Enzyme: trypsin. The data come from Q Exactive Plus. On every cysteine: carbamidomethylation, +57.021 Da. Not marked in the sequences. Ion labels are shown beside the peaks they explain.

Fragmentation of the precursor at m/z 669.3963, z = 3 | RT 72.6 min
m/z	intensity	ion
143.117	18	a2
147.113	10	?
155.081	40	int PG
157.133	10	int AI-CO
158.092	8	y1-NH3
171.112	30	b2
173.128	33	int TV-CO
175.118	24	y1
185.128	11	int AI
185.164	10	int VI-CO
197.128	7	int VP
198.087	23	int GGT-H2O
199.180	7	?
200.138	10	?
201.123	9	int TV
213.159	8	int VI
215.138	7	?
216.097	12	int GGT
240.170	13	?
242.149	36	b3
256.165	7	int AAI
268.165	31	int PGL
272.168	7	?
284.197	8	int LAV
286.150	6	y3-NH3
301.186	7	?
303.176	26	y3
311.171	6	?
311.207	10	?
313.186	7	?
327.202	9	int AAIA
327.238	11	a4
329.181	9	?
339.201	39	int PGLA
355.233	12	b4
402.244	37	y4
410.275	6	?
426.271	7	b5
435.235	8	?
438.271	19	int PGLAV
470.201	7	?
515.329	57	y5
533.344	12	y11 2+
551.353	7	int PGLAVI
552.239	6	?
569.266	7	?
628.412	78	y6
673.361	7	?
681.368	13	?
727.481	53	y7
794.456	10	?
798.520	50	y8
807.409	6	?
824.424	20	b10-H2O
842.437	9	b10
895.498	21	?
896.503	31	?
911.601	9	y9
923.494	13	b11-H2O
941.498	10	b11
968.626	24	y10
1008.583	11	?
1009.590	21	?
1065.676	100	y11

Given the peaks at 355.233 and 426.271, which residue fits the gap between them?
Here the gap is 71.038, a match for alanine (A) with its residue mass of 71.037.

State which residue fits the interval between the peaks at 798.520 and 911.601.
The interval measures 113.081 and matches leucine or isoleucine (L/I), residue mass 113.084.

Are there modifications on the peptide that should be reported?
No, there is none to report.

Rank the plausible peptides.
VAAIASNGGTVPGLAVILVGAR [99%]